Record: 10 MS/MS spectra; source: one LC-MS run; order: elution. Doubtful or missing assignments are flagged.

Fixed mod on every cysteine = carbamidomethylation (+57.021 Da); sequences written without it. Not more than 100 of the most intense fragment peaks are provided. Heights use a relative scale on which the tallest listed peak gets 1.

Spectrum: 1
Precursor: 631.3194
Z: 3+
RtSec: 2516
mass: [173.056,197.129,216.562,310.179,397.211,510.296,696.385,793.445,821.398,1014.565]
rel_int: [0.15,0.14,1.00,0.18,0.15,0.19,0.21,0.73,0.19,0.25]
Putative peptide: QLAM[Oxidation]HVAAM[Oxidation]NPSVLSYK (confidence 90%)
Modified residues: oxidation on M4 and oxidation on M9
Formula: C82H134N22O25S2
Monoisotopic mass: 1890.9332 Da
Matched intensity: 52%
Bonds covered: 5 of 16
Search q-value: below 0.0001
Species: Streptococcus mutans
Precursor neutral mass: 1890.936 Da
Residues the ladder does not order: Q1-N10, S12-V13, Y16-K17
Marked peaks:
ion	m/z
y2	310.179
y3	397.211
y4	510.296
y6	696.385
y7	793.445
b8-NH3	821.398

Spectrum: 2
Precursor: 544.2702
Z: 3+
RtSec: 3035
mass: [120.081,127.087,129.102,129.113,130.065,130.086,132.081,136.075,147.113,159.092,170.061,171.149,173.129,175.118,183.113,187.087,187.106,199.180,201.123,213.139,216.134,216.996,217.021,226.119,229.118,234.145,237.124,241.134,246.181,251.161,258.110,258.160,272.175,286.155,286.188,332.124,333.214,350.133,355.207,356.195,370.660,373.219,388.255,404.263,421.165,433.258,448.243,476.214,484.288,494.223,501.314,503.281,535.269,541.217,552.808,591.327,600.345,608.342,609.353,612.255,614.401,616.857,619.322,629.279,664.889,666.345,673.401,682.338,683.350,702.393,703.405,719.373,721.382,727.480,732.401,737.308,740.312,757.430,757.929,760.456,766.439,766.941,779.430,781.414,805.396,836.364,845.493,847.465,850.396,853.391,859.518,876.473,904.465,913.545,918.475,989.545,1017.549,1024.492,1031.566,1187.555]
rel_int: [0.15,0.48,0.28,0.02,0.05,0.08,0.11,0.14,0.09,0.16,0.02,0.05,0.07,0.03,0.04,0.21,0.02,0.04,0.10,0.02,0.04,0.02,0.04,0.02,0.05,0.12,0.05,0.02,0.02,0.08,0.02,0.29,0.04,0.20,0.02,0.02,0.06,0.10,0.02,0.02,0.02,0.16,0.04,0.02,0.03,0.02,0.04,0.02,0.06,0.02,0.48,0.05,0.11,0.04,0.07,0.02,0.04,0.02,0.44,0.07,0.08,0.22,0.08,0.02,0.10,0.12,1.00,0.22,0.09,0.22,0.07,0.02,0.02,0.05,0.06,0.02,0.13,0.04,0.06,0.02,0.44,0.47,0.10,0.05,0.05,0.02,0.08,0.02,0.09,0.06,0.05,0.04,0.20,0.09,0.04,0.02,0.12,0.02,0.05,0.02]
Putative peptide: LSDKYNEVFSDVSK (confidence 90%)
Modified residues: none
Formula: C72H111N17O26
Monoisotopic mass: 1629.7886 Da
Matched intensity: 17%
Bonds covered: 10 of 13
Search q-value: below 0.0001
Species: Streptococcus mutans
Precursor neutral mass: 1629.789 Da
Residues the ladder does not order: L1-S2, D3-K4, N6-E7
Marked peaks:
ion	m/z
y1	147.113
y2	234.145
y3	333.214
y4	448.243
y5	535.269
y6	682.338
y7	781.414
y9	1024.492
y10	1187.555
b2	201.123
b7	850.396
y1-H2O	129.102
y1-NH3	130.086
y2-H2O	216.134
b2-H2O	183.113
a2	173.129
imm. F	120.081
imm. Y	136.075

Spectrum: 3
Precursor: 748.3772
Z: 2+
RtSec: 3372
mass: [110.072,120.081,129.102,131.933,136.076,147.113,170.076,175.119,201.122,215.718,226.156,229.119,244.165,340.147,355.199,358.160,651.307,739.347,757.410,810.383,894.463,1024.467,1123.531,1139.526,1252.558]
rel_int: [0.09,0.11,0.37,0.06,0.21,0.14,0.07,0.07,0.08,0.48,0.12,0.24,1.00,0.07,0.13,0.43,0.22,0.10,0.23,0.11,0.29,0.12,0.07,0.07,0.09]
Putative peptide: no peptide assigned
Precursor neutral mass: 1494.740 Da

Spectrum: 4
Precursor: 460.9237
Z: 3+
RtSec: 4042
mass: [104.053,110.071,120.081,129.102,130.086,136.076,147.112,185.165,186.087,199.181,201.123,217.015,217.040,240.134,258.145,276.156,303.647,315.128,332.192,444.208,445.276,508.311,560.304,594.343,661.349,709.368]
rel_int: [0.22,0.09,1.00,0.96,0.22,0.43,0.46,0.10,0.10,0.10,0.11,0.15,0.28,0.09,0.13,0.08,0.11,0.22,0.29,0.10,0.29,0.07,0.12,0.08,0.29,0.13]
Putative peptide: MKISLFTDIGQK (confidence 90%)
Modified residues: none
Formula: C62H105N15O18S
Monoisotopic mass: 1379.7483 Da
Matched intensity: 68%
Bonds covered: 5 of 11
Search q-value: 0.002
Species: Streptococcus mutans
Precursor neutral mass: 1379.749 Da
Residues the ladder does not order: M1-F6, G10-Q11
Marked peaks:
ion	m/z
y1	147.112
y3	332.192
y4	445.276
y5	560.304
y6	661.349
y1-H2O	129.102
y1-NH3	130.086
y2-NH3	258.145
int(GQ)	186.087
int(IS)	201.123
imm. M	104.053
imm. F	120.081

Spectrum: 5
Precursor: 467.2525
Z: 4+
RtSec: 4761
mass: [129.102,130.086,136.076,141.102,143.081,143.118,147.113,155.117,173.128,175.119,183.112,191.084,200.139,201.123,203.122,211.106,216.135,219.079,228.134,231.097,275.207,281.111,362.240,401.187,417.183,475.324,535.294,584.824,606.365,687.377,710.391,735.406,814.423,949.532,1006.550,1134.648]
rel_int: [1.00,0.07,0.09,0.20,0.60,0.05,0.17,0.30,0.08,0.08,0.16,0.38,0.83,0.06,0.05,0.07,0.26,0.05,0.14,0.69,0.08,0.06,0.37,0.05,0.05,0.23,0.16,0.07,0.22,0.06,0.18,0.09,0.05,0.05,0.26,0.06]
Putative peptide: none found
Precursor neutral mass: 1864.981 Da

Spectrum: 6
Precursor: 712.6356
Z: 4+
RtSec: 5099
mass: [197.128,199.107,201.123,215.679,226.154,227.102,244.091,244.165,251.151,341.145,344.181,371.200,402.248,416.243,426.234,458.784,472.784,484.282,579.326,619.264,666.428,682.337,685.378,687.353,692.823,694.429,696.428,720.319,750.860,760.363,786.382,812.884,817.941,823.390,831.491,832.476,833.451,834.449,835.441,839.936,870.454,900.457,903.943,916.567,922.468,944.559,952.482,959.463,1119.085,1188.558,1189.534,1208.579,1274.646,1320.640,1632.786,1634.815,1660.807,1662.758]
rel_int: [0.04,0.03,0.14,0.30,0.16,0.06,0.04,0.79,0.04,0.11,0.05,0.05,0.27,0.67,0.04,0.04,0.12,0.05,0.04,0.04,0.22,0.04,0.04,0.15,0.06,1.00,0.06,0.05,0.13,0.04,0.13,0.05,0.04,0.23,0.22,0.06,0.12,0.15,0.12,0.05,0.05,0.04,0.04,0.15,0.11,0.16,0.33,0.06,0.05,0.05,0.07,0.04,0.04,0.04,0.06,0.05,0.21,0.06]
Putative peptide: VRDIPLHLPENIDLTVRGECYLPK (confidence 90%)
Modified residues: only the fixed ones
Formula: C127H207N35O37S
Monoisotopic mass: 2846.5113 Da
Matched intensity: 61%
Bonds covered: 7 of 23
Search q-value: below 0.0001
Species: Streptococcus mutans
Precursor neutral mass: 2846.513 Da
Residues the ladder does not order: V1-D3, P5-L6, E10-L22, P23-K24
Marked peaks:
ion	m/z
y2	244.165
y15²⁺	903.943
y16²⁺	952.482
b3	371.200
b4	484.282
b6	694.429
b7	831.491
b7²⁺	416.243
b8	944.559
b8²⁺	472.784
y2-H2O	226.154
y14-NH3	1660.807
a6	666.428
a8	916.567
int(PE-CO)	199.107
int(TV)	201.123
int(PE)	227.102
int(EN)	244.091
int(LH)	251.151
int(PEN)	341.145
int(PENIDL)	682.337

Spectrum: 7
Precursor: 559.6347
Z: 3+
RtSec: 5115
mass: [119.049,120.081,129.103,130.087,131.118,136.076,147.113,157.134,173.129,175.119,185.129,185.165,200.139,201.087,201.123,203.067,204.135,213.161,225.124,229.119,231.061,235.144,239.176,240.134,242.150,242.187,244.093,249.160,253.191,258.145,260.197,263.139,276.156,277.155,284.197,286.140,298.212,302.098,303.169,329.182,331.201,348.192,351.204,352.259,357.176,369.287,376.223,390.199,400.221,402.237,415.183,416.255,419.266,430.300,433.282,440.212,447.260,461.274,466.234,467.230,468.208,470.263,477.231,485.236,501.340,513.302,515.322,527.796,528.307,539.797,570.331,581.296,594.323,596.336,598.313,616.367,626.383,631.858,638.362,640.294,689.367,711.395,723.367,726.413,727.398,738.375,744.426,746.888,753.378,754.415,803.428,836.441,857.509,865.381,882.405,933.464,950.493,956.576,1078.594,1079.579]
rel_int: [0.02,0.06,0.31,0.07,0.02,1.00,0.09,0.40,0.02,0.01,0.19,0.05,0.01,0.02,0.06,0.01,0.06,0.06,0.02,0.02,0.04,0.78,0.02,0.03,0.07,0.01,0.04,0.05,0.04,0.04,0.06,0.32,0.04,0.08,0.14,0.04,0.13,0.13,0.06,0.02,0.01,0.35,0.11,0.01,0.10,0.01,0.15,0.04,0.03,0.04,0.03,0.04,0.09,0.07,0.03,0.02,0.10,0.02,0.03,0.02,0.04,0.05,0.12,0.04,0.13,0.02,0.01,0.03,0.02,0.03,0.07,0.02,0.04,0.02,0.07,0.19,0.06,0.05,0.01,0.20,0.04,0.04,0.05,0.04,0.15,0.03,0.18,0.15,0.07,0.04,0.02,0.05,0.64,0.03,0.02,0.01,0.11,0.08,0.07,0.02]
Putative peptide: ALDDALKNIEKDFGK (confidence 99%)
Modified residues: none
Formula: C74H121N19O25
Monoisotopic mass: 1675.8781 Da
Matched intensity: 28%
Bonds covered: 14 of 14
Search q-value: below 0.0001
Species: Streptococcus mutans
Precursor neutral mass: 1675.882 Da
Residues the ladder does not order: none
Marked peaks:
ion	m/z
y1	147.113
y2	204.135
y3	351.204
y4	466.234
y5	594.323
y6	723.367
y7	836.441
y8	950.493
y9	1078.594
y9²⁺	539.797
y10²⁺	596.336
y11²⁺	631.858
y12²⁺	689.367
y13²⁺	746.888
y14²⁺	803.428
b2	185.129
b4	415.183
b7	727.398
y1-H2O	129.103
y1-NH3	130.087
y8-NH3	933.464
y8-NH3²⁺	467.230
y13-NH3²⁺	738.375
b5-H2O	468.208
b6-H2O	581.296
a2	157.134
int(DDA)	302.098
int(NIE)	357.176
imm. F	120.081
Likely interfering peptide: KVGDLIQKGDLLAEIYSNEK/4 at m/z 559.06, with y2 276.156, y3 390.199, b4 400.221, y4 477.231, b5 513.302, b6 626.383, y5 640.294, y6 753.378

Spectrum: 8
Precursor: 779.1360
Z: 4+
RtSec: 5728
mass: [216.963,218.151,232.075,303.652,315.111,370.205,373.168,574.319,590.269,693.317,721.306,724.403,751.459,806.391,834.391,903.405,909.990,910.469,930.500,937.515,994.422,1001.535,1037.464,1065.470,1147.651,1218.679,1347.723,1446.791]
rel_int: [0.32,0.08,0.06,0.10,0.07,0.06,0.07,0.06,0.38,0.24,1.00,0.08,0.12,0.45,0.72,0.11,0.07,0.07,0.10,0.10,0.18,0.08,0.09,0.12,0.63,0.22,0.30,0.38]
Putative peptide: unidentified
Precursor neutral mass: 3112.515 Da
Several fragments fit a peptide of similar m/z: RFDNGMICATENSAVVEAPIYKEWLAK/4 at m/z 778.89, with y2 218.151, b5 590.269, b6 721.306, b7 834.391, y7 937.515, b8 994.422, y9 1147.651, y11 1347.723, y12 1446.791

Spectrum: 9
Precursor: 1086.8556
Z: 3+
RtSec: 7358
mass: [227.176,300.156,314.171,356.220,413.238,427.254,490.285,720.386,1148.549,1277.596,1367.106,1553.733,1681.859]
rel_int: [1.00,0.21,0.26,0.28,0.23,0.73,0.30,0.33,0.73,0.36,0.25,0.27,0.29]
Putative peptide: LIEAVAETDEDLM[Oxidation]MKYLEGEEITETELK (confidence 55%); else LIEAVAETDEDLMM[Oxidation]KYLEGEEITETELK (confidence 35%)
The doubt is over which residue is modified.
Species: Streptococcus mutans
Precursor neutral mass: 3257.545 Da
Marked peaks for the leading candidate:
ion	m/z
y4	490.285
y6	720.386
y10	1148.549
y11	1277.596
y13	1553.733
y14	1681.859
y23²⁺	1367.106
b2	227.176
b3	356.220
b4	427.254
int(EAV)	300.156
int(IEA)	314.171
int(IEAV)	413.238

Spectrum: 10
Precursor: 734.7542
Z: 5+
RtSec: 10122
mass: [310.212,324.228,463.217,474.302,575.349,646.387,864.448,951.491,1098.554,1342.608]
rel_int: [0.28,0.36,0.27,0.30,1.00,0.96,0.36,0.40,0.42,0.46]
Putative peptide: WAGMCGEMAGDQTAVPLLVGIGLDEFSMSATSVLR (confidence 60%); else other (confidence 40%)
Precursor neutral mass: 3668.735 Da
Marked peaks:
ion	m/z
y4	474.302
y5	575.349
y6	646.387
y8	864.448
y9	951.491
y10	1098.554
y12	1342.608
int(VPL)	310.212
int(PLL)	324.228

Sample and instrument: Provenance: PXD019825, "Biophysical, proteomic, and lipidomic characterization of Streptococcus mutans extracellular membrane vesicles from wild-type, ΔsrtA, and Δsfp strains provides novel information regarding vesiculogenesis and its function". In terms of species, the sample is from Streptococcus mutans serotype C. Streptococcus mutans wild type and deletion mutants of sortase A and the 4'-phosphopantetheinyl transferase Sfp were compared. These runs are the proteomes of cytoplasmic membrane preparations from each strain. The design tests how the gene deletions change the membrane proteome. The sample: material: cytoplasmic membrane; medium: Terleckyj defined medium; genotype: srtA deletion. Digested with trypsin. The peptides were measured on Q Exactive HF.